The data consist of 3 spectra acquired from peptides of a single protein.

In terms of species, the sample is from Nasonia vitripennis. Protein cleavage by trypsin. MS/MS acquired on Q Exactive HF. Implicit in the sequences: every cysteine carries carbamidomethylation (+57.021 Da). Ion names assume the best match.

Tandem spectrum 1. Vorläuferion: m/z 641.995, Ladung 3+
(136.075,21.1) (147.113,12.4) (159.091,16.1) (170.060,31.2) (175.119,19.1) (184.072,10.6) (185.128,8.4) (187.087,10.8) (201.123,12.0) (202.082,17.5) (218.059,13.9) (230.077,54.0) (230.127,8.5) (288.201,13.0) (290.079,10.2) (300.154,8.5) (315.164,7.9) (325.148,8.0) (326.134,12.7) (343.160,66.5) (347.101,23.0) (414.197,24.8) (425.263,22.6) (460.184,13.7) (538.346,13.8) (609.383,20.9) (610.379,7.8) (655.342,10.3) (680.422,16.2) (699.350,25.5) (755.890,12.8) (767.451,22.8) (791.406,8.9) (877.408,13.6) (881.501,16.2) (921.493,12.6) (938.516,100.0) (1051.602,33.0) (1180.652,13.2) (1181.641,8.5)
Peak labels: {"175.12": "y1 +R", "288.20": "y2 +L", "425.26": "y3 +H", "538.35": "y4 +L", "609.38": "y5 +A", "680.42": "y6 +A", "767.45": "y7 +S", "881.50": "y8 +N", "938.52": "y9 +G", "1051.60": "y10 +I", "1180.65": "y11 +E", "699.35": "y13 2+ +GC", "755.89": "y14 2+ +L", "791.41": "y15 2+ +A", "230.08": "b2 +ND", "343.16": "b3 +L", "414.20": "b4 +A", "921.49": "y9-NH3", "325.15": "b3-H2O", "326.13": "b3-NH3", "202.08": "a2", "315.16": "a3", "185.13": "internal LA", "218.06": "internal GC", "290.08": "internal CE", "300.15": "internal DLA", "347.10": "internal GCE", "460.18": "internal LGCE"}
Sequences that fit:
#1 NDLALGCEIGNSAALHLR (prob. 0.99)

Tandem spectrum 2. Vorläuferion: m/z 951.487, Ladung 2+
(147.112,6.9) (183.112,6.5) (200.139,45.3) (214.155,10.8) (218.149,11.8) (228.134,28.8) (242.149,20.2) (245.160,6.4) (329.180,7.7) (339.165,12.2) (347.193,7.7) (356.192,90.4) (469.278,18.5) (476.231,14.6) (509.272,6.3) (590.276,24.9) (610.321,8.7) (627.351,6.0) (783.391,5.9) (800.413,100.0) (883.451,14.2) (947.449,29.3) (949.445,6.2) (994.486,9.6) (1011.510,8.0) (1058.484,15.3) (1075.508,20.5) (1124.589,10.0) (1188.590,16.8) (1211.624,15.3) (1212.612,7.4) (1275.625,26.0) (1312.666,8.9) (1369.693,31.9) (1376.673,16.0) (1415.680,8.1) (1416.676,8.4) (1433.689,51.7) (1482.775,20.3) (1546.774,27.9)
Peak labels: {"147.11": "y1 +K", "218.15": "y2 +A", "347.19": "y3 +E", "476.23": "y4 +E", "590.28": "y5 +N", "800.41": "y7 +PL", "947.45": "y8 +M[Oxidation]", "1075.51": "y9 +Q", "1188.59": "y10 +L", "1275.63": "y11 +S", "1376.67": "y12 +T", "1433.69": "y13 +G", "1546.77": "y14 +L", "228.13": "b2 +NL", "356.19": "b3 +Q", "469.28": "b4 +L", "627.35": "b6 +GT", "329.18": "y3-H2O", "783.39": "y7-NH3", "883.45": "y8-CH4SO", "1011.51": "y9-CH4SO", "1058.48": "y9-NH3", "1124.59": "y10-CH4SO", "1211.62": "y11-CH4SO", "1312.67": "y12-CH4SO", "1369.69": "y13-CH4SO", "1415.68": "y13-H2O", "1416.68": "y13-NH3", "1482.78": "y14-CH4SO", "339.17": "b3-NH3", "509.27": "b5-NH3", "610.32": "b6-NH3", "200.14": "a2", "214.16": "internal LQ-CO", "242.15": "internal LQ"}
Sequences that fit:
#1 NLQLGTSLQM[Oxidation]PLNEEAK (prob. 0.99)

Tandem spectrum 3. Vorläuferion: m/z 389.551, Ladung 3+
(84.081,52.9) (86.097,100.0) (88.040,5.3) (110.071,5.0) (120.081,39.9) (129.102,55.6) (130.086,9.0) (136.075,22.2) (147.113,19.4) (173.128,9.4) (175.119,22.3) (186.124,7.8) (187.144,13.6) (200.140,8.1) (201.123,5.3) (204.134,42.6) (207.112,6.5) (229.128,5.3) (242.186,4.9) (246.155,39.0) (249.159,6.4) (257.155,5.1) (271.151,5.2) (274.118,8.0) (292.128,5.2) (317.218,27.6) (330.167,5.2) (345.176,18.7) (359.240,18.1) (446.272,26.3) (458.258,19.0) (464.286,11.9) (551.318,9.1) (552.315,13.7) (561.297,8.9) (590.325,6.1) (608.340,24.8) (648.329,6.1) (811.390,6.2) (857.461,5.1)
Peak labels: {"147.11": "y1 +K", "204.13": "y2 +G", "317.22": "y3 +L", "464.29": "y4 +F", "551.32": "y5 +S", "608.34": "y6 +G", "345.18": "b3 +KSE", "458.26": "b4 +L", "129.10": "y1-H2O", "130.09": "y1-NH3", "186.12": "y2-H2O", "590.33": "y6-H2O", "271.15": "b5-H2O 2+", "274.12": "internal GSF-H2O", "292.13": "internal GSF", "330.17": "internal SEL", "84.08": "imm K-NH3", "86.10": "imm L/I", "120.08": "imm F"}
Sequences that fit:
#1 KSELTGSFLGK (prob. 0.99)
Probably mixed in: IKLYSDSLAR, charge 3, m/z 389.22; its peaks: y1 175.12, b2 242.19, y2 246.16, y3 359.24, y4 446.27, y5 561.30, y6 648.33, y7 811.39

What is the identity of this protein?
Uncharacterized protein (A0A7M7G6R3).

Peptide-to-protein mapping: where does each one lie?
KSELTGSFLGK (46-56), NDLALGCEIGNSAALHLR (162-179), NLQLGTSLQMPLNEEAK (239-255).

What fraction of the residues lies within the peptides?
Coverage = 46/282 residues = 16%.